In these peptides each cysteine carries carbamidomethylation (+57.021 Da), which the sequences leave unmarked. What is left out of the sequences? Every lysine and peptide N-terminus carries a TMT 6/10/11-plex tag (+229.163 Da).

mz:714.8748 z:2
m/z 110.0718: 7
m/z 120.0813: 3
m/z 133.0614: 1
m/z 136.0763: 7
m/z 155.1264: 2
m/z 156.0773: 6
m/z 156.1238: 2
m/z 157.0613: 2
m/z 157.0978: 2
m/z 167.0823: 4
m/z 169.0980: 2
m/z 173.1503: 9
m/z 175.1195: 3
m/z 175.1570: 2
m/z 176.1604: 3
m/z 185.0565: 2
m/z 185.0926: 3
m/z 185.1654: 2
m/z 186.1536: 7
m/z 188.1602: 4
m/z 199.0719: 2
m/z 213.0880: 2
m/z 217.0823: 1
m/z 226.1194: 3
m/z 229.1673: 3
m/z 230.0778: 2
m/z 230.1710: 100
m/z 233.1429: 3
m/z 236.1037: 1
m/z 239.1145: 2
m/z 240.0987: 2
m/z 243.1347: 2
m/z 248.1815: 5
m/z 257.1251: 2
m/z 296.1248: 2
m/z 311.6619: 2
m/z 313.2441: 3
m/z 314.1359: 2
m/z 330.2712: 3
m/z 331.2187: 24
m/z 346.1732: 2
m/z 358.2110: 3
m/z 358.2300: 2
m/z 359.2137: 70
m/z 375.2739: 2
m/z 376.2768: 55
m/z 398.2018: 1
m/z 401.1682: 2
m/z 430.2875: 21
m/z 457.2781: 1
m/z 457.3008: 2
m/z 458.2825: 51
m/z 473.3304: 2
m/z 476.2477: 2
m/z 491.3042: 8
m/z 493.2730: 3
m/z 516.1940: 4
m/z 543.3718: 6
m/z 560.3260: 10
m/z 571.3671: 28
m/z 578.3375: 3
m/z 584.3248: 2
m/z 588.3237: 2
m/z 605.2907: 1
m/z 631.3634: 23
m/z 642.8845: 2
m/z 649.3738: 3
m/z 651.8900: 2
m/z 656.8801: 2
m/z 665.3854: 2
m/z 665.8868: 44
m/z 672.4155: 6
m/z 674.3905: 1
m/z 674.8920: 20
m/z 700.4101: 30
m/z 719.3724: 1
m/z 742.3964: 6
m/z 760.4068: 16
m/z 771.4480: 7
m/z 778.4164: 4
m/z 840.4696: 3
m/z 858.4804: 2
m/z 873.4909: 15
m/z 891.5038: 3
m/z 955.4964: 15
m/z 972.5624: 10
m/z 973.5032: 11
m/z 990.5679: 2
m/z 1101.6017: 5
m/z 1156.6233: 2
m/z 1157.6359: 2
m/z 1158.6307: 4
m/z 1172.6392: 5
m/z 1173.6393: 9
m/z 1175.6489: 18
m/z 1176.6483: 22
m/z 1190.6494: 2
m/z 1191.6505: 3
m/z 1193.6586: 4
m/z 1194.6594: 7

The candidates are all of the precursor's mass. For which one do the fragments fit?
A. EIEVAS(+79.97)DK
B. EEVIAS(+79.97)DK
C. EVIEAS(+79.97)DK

(C)

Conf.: 99%
Assigned peaks: 376.28 y1, 491.30 y2, 359.21 b1, 458.28 b2, 571.37 b3, 700.41 b4, 771.45 b5, 560.33 y3-H3PO4, 631.36 y4-H3PO4, 760.41 y5-H3PO4, 873.49 y6-H3PO4, 972.56 y7-H3PO4, 840.47 b6-H3PO4, 955.50 b7-H3PO4, 331.22 a1, 430.29 a2, 543.37 a3, 672.42 a4, 665.89 p-H3PO4(2+), 243.13 int IE, 230.17 tag ion